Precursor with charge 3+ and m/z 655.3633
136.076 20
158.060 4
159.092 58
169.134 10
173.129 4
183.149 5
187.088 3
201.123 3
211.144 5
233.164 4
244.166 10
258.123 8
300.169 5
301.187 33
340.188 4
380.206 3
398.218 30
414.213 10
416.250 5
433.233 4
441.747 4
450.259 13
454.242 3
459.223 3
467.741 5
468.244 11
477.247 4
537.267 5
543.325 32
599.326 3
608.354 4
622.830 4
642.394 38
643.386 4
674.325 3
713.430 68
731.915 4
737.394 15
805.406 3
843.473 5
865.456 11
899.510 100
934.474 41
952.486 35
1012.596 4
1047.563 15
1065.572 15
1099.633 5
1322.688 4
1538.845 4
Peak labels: 244.166 is y(2) | 301.187 is y(3) | 543.325 is y(4) | 642.394 is y(5) | 713.430 is y(6) | 899.510 is y(7) | 450.259 is y(7)++ | 1012.596 is y(8) | 1099.633 is y(9) | 398.218 is b(3) | 608.354 is b(5) | 737.394 is b(6) | 865.456 is b(7) | 433.233 is b(7)++ | 952.486 is b(8) | 1065.572 is b(9) | 1322.688 is b(11) | 441.747 is y(7)-NH3++ | 380.206 is b(3)-H2O | 934.474 is b(8)-H2O | 467.741 is b(8)-H2O++ | 1047.563 is b(9)-H2O | 233.164 is a(2) | 173.129 is int(SI-CO) | 183.149 is int(PL-CO) | 201.123 is int(SI) | 211.144 is int(PL) | 258.123 is int(WA) | 300.169 is int(IW) | 340.188 is int(PLE) | 468.244 is int(PLEQ) | 477.247 is int(HPLE) | 599.326 is int(WAVK[+114.0429]) | 159.092 is immonium W
Sequence: LFHPLEQSIWAVK[+114.0429]GPK (0.99)
PTMs: a diglycine remnant of ubiquitin on K13 | Formula: C93H142N24O23 | Calculated monoisotopic mass: 1963.0680 Da | Share of listed intensity explained: 87% | From protein: Oxysterol-binding protein-related protein 8 (Osbpl8, B9EJ86) | Species: Mus musculus | Neutral mass: 1963.068 Da | Order taken from the database: L1-H3, P4-L5, P15-K16

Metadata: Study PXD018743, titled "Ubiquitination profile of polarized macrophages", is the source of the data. Sample from Mus musculus. The sample: material: macrophages; treatment: vehicle (PBS); extract: K-ε-GG ubiquitin remnant peptide enrichment. The protease here was trypsin. The instrument in this experiment was Q Exactive; ions were fragmented by HCD.